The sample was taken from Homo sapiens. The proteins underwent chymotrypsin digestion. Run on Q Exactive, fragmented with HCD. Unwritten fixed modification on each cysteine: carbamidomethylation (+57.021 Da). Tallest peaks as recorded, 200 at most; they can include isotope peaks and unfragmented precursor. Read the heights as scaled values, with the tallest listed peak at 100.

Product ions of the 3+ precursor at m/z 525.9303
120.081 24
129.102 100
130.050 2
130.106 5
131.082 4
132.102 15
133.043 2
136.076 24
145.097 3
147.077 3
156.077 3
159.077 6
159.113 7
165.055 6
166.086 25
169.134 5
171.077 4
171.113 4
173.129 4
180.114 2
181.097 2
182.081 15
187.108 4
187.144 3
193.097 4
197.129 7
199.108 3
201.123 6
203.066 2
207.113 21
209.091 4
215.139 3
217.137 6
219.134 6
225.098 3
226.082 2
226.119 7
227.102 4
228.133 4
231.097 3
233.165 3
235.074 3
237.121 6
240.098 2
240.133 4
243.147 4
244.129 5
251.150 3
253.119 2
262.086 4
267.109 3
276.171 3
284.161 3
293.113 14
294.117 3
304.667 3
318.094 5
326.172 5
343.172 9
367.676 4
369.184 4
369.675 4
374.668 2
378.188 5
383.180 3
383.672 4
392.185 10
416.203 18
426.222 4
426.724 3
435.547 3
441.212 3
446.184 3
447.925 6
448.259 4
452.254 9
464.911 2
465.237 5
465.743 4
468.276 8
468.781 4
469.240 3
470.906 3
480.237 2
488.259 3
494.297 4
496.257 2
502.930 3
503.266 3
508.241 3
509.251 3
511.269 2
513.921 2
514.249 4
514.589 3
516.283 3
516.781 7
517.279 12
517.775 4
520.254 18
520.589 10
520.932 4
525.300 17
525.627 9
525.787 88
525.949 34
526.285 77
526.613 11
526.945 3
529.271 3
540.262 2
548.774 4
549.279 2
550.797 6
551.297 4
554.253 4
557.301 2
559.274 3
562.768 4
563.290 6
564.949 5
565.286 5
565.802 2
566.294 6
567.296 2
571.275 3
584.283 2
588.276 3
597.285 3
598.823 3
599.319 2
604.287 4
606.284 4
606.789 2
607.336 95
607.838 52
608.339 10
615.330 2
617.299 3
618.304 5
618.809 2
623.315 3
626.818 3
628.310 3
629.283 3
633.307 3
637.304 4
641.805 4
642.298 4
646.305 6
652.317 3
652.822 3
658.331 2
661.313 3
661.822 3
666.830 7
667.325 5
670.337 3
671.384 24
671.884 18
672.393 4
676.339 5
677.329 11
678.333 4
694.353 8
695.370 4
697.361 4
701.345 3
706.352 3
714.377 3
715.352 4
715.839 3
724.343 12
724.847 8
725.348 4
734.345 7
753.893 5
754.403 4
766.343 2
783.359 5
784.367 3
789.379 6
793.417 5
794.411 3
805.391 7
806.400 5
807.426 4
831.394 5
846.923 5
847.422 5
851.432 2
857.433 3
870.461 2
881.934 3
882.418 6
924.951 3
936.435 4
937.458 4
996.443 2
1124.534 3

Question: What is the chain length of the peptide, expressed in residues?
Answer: Length: 14 residues.

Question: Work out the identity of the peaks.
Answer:
120.081,immonium F
166.086,y1
226.119,b2-H2O
227.102,b2-NH3
237.121,y2
244.129,b2
318.094,int. DSD
383.180,b7-H2O 2+
383.672,b7-NH3 2+
392.185,b7 2+
446.184,b4
452.254,y4
509.251,y9 2+
520.254,prec-NH3 3+
520.589,prec-NH3 3+ isotope
554.253,b10-NH3 2+
559.274,b5
562.768,b10 2+
565.802,y10 2+
566.294,y5
567.296,y5 isotope
618.304,b11-NH3 2+
618.809,b11-NH3 2+ isotope
623.315,y11 2+
626.818,b11 2+
629.283,b6-NH3
646.305,b6
666.830,y12 2+
670.337,b12 2+
676.339,y6-H2O
677.329,y6-NH3
678.333,y6-NH3 isotope
694.353,y6
715.839,y13-NH3 2+
724.343,y13 2+
724.847,y13 2+ isotope
725.348,y13 2+ 2nd isotope
766.343,b7-NH3
783.359,b7
784.367,b7 isotope
793.417,y7
882.418,b8
1124.534,b10

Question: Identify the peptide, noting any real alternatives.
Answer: KDSDLSHVQNKSAF 0.99

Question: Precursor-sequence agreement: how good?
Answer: theoretical_mz=525.9302; error=+0.1 ppm.

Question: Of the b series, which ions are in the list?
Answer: b2, b4, b5, b6, b7, b8, b10, b11 and b12.

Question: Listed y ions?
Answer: y1, y2, y4, y5, y6, y7, y9, y10, y11, y12 and y13.